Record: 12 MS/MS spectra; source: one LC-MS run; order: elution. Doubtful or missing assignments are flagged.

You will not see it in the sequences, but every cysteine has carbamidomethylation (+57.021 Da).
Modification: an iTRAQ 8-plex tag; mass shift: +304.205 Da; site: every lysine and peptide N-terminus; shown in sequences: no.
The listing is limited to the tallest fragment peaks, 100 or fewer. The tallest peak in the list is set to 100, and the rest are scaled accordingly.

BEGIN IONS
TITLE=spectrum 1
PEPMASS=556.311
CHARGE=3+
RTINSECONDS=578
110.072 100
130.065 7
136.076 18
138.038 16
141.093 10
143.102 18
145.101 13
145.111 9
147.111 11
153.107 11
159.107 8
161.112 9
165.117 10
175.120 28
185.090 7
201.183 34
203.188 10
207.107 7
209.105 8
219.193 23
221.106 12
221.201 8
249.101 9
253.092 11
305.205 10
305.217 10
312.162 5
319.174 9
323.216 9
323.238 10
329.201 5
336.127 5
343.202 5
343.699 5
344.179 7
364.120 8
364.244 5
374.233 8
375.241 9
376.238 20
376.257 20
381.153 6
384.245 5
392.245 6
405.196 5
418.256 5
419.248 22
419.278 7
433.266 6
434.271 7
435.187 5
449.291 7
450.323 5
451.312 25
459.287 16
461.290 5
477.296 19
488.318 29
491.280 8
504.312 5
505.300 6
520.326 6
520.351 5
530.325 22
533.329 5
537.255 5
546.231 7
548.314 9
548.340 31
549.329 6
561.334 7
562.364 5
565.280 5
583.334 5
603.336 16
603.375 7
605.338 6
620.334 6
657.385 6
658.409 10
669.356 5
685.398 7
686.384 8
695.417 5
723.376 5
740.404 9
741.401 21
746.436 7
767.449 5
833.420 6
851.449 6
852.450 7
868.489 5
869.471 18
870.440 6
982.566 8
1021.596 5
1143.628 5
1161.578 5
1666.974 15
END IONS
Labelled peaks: 110.072 -> immonium H | 175.120 -> y1 | 305.217 -> whole tag | 343.202 -> b4 2+ | 375.241 -> y3 | 376.257 -> b1 | 381.153 -> internal QHD | 459.287 -> b2-H2O | 477.296 -> b2 | 488.318 -> y4 | 491.280 -> y8 2+ | 520.351 -> a3 | 530.325 -> b3-H2O | 548.340 -> b3 | 603.336 -> y5 | 685.398 -> b4 | 723.376 -> y6-NH3 | 740.404 -> y6 | 851.449 -> y7-NH3 | 852.450 -> y7-NH3 isotope | 1161.578 -> b8-NH3
Best hit: ATAHIQHDLSIR isolated at M+1
ID confidence: secure, 98%
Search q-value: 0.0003

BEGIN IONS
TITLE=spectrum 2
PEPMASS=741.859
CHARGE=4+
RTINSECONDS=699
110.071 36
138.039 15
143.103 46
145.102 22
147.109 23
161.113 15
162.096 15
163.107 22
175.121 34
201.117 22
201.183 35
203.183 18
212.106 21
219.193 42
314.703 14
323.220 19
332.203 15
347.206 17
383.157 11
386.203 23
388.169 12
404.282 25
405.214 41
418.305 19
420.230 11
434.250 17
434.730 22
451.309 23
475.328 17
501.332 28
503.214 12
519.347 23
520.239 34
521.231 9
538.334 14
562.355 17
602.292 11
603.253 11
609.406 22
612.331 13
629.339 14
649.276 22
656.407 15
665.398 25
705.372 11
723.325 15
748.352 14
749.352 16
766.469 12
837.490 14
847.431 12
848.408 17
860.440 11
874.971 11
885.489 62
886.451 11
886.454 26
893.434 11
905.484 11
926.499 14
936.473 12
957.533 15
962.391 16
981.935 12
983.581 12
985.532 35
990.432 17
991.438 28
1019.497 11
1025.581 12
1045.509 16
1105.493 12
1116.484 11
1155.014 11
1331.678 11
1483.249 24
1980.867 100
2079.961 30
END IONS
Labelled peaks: 110.071 -> immonium H | 175.121 -> y1 | 386.203 -> internal NATV | 405.214 -> y3 | 418.305 -> b1 | 434.730 -> b5-H2O 2+ | 501.332 -> b2-H2O | 503.214 -> y4-NH3 | 519.347 -> b2 | 520.239 -> y4 | 649.276 -> y5 | 656.407 -> b3 | 748.352 -> y6 | 847.431 -> y7 | 886.454 -> b5 | 957.533 -> a6 | 981.935 -> y17-NH3 2+ | 985.532 -> b6 | 990.432 -> y17 2+ | 1019.497 -> y9 | 1155.014 -> y20 2+
Best hit: LTHN(+0.98)DVPEEDRYGNATVVEN(+0.98)TER
ID confidence: favoured, 80%
Could also be: LTHNDVPEEDRYGN(+0.98)ATVVEN(+0.98)TER - outside chance, 5%; LTHNDVPEEDRYGNATVVEN(+0.98)TER isolated at M+1 - outside chance, 5%

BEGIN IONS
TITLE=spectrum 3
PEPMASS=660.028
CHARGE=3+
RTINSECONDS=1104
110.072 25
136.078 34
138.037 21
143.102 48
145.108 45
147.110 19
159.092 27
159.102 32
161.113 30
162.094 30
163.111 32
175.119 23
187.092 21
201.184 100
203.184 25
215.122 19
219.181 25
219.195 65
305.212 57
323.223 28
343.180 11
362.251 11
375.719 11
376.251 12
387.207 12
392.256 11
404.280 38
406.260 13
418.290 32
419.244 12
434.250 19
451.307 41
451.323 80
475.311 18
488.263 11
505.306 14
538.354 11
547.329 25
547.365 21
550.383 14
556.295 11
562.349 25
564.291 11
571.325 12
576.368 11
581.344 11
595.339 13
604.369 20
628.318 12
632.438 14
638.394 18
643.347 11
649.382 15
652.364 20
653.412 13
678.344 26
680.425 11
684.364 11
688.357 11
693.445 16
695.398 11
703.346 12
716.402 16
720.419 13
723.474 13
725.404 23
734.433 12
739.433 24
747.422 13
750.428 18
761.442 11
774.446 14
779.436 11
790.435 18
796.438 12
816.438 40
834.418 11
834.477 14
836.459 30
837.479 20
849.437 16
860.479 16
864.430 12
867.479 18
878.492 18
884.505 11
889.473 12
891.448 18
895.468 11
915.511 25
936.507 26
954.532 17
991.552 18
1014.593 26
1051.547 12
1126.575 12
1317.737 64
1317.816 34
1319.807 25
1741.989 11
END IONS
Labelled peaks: 136.078 -> immonium Y | 159.092 -> immonium W | 305.212 -> whole tag | 375.719 -> y4 2+ | 451.323 -> y1 | 538.354 -> y2 | 562.349 -> b3 | 725.404 -> b4 | 750.428 -> y4 | 796.438 -> b5 | 867.479 -> b6 | 936.507 -> b7-H2O | 954.532 -> b7
Best hit: GSIYAASWSPDSK isolated at M+1
ID confidence: probable, 85%
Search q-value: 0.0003

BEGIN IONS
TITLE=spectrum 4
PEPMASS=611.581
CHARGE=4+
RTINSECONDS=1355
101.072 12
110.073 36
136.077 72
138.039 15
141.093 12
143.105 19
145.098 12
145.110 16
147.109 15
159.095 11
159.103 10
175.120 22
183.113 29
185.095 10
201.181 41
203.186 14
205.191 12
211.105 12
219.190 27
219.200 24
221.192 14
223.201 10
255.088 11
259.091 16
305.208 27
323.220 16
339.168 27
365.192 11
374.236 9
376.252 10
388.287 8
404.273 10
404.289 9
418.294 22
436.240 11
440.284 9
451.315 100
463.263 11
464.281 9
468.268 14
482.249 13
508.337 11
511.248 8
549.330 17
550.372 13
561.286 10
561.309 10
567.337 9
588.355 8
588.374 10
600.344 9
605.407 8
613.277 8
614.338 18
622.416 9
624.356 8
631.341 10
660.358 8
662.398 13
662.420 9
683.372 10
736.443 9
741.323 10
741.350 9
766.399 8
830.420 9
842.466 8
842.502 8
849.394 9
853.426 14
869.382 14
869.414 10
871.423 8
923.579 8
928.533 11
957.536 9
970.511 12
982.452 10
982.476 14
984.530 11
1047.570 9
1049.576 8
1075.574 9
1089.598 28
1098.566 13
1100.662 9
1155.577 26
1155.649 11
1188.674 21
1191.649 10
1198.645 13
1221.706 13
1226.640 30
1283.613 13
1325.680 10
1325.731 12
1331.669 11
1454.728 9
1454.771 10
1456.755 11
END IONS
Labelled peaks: 101.072 -> immonium Q | 110.073 -> immonium H | 136.077 -> immonium Y | 365.192 -> b4 2+ | 451.315 -> y1 | 600.344 -> b3 | 842.466 -> b5 | 970.511 -> b6 | 1098.566 -> b7 | 1198.645 -> a9 | 1226.640 -> b9 | 1325.731 -> b10 | 1454.771 -> b11
Best hit: SAHELQQGAVEFGYAVK isolated at M+1
ID confidence: probable, 95%
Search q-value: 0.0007

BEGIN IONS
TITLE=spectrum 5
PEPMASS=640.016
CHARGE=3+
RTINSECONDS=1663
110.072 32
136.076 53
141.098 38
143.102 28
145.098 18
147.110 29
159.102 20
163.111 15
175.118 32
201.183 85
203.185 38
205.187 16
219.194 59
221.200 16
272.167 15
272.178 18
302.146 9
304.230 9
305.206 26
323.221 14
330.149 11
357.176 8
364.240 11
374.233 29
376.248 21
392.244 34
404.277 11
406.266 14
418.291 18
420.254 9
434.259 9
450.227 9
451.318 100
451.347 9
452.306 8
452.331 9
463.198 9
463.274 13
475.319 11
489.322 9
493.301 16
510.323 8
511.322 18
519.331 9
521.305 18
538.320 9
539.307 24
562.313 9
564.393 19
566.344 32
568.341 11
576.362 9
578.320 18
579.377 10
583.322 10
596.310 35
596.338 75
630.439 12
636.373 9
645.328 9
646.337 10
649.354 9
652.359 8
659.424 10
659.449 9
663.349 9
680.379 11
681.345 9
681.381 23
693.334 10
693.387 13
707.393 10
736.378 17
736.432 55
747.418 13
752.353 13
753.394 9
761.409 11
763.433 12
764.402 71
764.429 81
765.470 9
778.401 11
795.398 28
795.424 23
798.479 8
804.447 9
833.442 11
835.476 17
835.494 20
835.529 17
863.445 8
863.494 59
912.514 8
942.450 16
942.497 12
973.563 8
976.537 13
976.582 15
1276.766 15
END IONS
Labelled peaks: 392.244 -> b1 | 451.318 -> y1 | 511.322 -> a2 | 521.305 -> b2-H2O | 539.307 -> b2 | 566.344 -> y2 | 568.341 -> a3 | 578.320 -> b3-H2O | 596.338 -> b3 | 663.349 -> y3-H2O | 681.381 -> y3 | 693.387 -> b4 | 736.432 -> a5 | 764.429 -> b5 | 778.401 -> y4-NH3 | 795.424 -> y4 | 863.494 -> b6 | 942.497 -> y5 | 976.582 -> b7
Best hit: SFGPAVIFNN(+0.98)DK
ID confidence: favoured, 80%
Could also be: SFGPAVIFN(+0.98)NDK - outside chance, 20%
The doubt is over which residue is modified.

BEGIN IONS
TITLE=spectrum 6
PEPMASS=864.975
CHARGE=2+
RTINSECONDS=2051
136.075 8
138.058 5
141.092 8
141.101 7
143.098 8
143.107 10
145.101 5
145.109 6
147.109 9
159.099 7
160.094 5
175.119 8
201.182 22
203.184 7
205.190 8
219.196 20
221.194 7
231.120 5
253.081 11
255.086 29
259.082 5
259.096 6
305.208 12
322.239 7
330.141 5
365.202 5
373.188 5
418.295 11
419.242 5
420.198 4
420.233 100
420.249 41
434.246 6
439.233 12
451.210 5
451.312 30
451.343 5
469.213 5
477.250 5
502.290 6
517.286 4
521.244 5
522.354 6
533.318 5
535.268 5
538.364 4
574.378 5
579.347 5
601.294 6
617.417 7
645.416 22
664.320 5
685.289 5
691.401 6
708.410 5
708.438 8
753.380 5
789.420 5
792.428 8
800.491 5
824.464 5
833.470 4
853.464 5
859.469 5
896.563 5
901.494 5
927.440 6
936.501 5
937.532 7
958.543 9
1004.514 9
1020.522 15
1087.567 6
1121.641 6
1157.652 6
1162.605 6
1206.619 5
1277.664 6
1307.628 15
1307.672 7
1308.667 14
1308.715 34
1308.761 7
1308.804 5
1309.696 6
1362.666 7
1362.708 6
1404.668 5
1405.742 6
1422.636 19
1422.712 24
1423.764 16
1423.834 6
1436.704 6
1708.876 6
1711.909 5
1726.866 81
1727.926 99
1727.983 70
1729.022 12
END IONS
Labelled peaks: 420.233 -> b1 | 451.312 -> y1 | 517.286 -> b2 | 522.354 -> y2 | 691.401 -> y3-NH3 | 708.438 -> y3 | 792.428 -> b4 | 1020.522 -> b6 | 1206.619 -> b7 | 1277.664 -> b8 | 1308.715 -> y8
Best hit: DPFQLDWAK isolated at M+1
ID confidence: secure, 98%
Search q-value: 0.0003

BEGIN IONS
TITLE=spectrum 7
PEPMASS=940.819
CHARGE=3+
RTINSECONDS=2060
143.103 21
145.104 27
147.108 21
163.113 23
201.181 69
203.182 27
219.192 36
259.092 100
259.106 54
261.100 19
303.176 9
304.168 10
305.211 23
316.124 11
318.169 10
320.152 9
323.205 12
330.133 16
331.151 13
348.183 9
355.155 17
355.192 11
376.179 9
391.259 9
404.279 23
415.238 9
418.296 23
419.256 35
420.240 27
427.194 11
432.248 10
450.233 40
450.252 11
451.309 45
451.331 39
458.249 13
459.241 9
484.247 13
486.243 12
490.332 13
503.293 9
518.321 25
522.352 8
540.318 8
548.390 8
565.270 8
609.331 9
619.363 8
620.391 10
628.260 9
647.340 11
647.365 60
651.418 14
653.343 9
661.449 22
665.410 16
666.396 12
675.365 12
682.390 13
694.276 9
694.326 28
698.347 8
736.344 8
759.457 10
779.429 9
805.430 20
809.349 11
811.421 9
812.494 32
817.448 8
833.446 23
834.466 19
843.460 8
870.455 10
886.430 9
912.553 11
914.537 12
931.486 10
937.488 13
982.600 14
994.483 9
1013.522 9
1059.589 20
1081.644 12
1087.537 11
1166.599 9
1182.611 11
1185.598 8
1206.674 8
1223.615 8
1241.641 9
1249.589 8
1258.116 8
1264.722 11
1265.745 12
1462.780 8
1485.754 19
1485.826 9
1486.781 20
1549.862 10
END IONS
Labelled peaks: 303.176 -> y2 | 305.211 -> whole tag | 391.259 -> a1 | 419.256 -> b1 | 450.252 -> y3 | 490.332 -> a2 | 518.321 -> b2 | 565.270 -> y4 | 619.363 -> a3 | 647.365 -> b3 | 694.326 -> y5 | 809.349 -> y6 | 833.446 -> b4 | 1185.598 -> b14 2+ | 1223.615 -> y7-H2O | 1241.641 -> y7 | 1485.754 -> y9
Best hit: NVEWPEQFPFKDEDFQR isolated at M+1
ID confidence: probable, 90%
Could also be: NVEWPEQ(+0.98)FPFKDEDFQR - outside chance, 10%
The 1 Da shift has two readings: isotope or deamidation.
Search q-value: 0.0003

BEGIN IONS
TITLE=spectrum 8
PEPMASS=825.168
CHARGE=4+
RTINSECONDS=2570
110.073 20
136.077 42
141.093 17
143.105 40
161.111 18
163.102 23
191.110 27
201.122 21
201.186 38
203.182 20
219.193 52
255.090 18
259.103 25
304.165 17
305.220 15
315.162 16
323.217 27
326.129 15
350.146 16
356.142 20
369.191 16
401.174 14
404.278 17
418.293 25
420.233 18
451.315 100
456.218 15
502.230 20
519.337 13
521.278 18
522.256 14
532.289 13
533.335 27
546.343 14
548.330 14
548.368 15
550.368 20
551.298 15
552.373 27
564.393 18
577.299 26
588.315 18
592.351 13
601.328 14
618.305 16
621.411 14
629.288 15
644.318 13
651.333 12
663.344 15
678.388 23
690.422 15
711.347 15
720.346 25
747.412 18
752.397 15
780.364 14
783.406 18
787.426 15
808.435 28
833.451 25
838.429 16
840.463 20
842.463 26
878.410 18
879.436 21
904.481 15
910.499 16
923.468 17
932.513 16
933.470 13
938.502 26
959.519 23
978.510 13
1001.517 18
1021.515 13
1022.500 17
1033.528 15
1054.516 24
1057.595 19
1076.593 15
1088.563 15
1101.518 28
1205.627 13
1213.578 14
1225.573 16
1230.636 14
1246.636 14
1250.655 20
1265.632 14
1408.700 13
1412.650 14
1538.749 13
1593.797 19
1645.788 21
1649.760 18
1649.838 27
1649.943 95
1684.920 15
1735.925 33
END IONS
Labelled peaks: 110.073 -> immonium H | 451.315 -> y1 | 548.330 -> y7 2+ | 552.373 -> y2 | 720.346 -> b5 | 878.410 -> b13 2+ | 932.513 -> b7 | 1001.517 -> y15-NH3 2+ | 1101.518 -> b17 2+
Best hit: GAGDDLVCWQPHDFVAEPEGFLTK isolated at M+1
ID confidence: uncertain, 50%

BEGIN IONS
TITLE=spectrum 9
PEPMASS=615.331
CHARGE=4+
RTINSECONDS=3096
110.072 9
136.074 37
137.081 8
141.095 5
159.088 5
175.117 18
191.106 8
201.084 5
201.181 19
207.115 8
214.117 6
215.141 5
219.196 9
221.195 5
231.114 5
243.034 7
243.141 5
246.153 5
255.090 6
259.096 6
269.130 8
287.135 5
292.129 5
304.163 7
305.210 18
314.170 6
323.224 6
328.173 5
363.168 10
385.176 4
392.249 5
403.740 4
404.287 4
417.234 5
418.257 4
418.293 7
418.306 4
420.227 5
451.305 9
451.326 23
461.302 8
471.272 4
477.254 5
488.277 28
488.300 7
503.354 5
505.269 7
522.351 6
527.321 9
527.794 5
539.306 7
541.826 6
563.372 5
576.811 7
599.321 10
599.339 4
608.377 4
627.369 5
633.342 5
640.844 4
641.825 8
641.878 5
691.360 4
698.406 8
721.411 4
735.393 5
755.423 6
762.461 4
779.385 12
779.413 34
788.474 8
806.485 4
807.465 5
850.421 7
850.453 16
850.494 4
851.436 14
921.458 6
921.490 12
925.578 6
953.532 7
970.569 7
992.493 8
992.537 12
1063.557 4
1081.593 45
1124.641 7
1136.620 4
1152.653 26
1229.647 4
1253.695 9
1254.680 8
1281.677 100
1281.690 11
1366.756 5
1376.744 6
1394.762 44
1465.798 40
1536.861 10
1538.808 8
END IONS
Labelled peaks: 136.074 -> immonium Y | 175.117 -> y1 | 287.135 -> y2-NH3 | 304.163 -> y2 | 314.170 -> internal AEL | 363.168 -> internal AYQ | 403.740 -> b4 2+ | 488.277 -> y4 | 599.321 -> y5-NH3 | 608.377 -> b2 | 779.413 -> y6 | 788.474 -> b4-H2O | 806.485 -> b4 | 850.453 -> y7 | 921.490 -> y8 | 1063.557 -> y10 | 1081.593 -> b6 | 1152.653 -> b7 | 1253.695 -> a8 | 1281.690 -> b8 | 1376.744 -> y13 | 1394.762 -> b9 | 1465.798 -> b10 | 1536.861 -> b11
Best hit: RFPTFQAELAAAAYQALER isolated at M+1
ID confidence: secure, 99%
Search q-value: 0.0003

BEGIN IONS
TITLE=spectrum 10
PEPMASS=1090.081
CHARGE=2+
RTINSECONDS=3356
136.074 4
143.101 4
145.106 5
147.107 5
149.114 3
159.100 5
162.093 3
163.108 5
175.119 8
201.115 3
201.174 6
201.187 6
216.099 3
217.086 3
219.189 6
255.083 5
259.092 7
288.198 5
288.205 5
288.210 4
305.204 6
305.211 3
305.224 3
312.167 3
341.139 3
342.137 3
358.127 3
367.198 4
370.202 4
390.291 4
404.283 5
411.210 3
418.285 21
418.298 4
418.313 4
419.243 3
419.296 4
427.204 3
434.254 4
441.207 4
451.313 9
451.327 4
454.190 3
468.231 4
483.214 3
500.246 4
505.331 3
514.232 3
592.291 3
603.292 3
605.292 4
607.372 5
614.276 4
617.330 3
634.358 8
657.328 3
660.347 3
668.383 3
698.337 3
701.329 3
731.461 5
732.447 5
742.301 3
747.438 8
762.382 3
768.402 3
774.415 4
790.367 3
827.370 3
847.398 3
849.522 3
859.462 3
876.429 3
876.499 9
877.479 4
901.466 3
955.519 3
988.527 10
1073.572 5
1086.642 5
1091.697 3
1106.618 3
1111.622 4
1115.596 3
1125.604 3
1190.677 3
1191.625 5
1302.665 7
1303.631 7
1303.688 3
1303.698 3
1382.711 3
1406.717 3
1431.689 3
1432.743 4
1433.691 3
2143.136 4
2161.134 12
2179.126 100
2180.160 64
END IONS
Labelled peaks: 175.119 -> y1 | 288.205 -> y2 | 305.211 -> whole tag | 418.298 -> b1 | 505.331 -> b2 | 876.499 -> b5 | 901.466 -> y7 | 1073.572 -> b7-H2O | 1190.677 -> b8 | 1302.665 -> y11 | 1431.689 -> y12
Best hit: ISELESQVSQLQEDLR isolated at M+1
ID confidence: favoured, 75%

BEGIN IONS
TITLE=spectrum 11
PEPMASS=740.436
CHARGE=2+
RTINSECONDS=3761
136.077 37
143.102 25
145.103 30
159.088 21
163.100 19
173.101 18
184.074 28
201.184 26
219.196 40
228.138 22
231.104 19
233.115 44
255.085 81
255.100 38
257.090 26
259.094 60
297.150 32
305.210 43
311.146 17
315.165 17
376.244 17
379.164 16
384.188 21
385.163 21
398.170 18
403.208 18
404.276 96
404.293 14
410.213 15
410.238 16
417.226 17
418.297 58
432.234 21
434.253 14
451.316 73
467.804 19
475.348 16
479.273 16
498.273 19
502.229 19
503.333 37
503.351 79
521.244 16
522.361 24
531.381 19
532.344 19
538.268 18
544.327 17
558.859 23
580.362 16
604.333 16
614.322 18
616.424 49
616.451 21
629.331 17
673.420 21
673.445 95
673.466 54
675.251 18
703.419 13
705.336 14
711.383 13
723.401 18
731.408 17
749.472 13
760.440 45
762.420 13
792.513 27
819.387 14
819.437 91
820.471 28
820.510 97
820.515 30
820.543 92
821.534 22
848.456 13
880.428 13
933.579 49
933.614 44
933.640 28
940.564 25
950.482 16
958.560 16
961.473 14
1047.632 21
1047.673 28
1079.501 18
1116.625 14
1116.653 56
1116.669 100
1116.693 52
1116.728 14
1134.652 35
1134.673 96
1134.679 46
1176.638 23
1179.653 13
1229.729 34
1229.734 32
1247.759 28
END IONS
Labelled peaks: 233.115 -> y2 | 305.210 -> whole tag | 315.165 -> internal LNS | 404.276 -> b1 | 475.348 -> a2 | 503.351 -> b2 | 616.424 -> b3 | 673.445 -> b4 | 820.515 -> b5 | 933.614 -> b6 | 1047.632 -> b7 | 1116.669 -> b8-H2O | 1134.679 -> b8 | 1229.734 -> b9-H2O | 1247.759 -> b9
Best hit: VVLGFLNSLVD
ID confidence: secure, 99%
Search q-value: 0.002

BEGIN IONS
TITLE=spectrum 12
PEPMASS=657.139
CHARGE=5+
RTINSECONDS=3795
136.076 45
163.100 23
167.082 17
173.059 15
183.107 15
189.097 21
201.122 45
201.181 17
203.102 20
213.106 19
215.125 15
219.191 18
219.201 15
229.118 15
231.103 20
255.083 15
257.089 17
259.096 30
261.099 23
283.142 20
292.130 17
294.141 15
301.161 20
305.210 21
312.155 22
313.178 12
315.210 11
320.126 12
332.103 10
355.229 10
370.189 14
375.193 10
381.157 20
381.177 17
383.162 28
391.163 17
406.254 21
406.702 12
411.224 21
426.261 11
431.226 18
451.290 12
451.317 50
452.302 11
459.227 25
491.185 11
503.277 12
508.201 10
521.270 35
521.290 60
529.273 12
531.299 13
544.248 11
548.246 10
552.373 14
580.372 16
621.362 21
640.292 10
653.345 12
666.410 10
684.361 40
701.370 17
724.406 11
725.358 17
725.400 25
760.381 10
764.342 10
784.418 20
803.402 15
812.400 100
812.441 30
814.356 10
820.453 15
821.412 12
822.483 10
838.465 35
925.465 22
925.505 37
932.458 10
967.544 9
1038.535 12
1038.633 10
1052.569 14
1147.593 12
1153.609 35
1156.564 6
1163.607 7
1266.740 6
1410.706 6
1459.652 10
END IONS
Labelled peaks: 136.076 -> immonium Y | 320.126 -> internal DGF | 406.254 -> b1 | 411.224 -> y5-NH3 2+ | 451.317 -> y1 | 503.277 -> b2-H2O | 521.290 -> b2 | 552.373 -> y2 | 666.410 -> y3 | 684.361 -> b3 | 784.418 -> a4 | 812.400 -> b4 | 820.453 -> y5-H2O | 838.465 -> y5 | 925.505 -> b5 | 1153.609 -> b7 | 1163.607 -> y8-H2O
Best hit: TDYQLIDISEDGFVSLLTEN(+0.98)GNTK
ID confidence: favoured, 80%
Could also be: TDYQLIDISEDGFVSLLTENGN(+0.98)TK - outside chance, 5%

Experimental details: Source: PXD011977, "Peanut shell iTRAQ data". The biological source of the sample is Arachis hypogaea. Recorded for this sample: run type: fraction series; material: shell; extract: high-pH reversed-phase peptide fraction; itraq channels: mixed treatment conditions. The proteins had been digested by trypsin. Measured on TripleTOF 5600.